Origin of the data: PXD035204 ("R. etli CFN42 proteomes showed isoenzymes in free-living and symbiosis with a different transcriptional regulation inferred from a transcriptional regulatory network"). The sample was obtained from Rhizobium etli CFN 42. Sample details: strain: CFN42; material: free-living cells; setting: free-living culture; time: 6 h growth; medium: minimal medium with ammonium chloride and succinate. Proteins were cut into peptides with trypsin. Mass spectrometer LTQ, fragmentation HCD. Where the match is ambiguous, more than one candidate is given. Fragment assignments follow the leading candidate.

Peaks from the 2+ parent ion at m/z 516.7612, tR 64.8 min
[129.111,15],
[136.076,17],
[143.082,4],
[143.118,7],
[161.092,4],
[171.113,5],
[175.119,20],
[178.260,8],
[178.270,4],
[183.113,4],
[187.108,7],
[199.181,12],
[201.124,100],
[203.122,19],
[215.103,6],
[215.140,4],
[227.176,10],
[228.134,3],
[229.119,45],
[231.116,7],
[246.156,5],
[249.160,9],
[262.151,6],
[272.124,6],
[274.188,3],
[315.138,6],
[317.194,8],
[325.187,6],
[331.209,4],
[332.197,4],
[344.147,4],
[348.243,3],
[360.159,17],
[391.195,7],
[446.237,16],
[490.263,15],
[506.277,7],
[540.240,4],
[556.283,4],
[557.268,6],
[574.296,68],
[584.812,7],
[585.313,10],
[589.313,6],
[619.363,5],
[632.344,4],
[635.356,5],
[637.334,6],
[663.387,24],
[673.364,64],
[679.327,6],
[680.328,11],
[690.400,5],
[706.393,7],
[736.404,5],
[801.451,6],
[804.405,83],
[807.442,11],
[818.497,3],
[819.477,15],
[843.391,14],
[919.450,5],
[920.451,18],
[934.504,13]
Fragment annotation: y1 175.119; y2 246.156; y3 317.194; y4 446.237; y5 574.296; y6 673.364; y7 804.405; b2 229.119; b3 360.159; y5-18 556.283; y5-17 557.268; a2 201.124; AA internal 143.082; MV-28 internal 203.122; VQ internal 228.134; MV internal 231.116; EAA internal 272.124
Top hit: DIMVQEAAR
Confidence in the match: 99%
Elemental formula: C42H73N13O15S
Theoretical neutral mass: 1031.5070 Da
Mass error: +0.8 ppm
Share of listed intensity explained: 57%
Source protein: Nod transcriptional regulator protein, LysR family (RHE_PD00318, Q8KKQ0)
Location: 292-300
Protein's organism: Rhizobium etli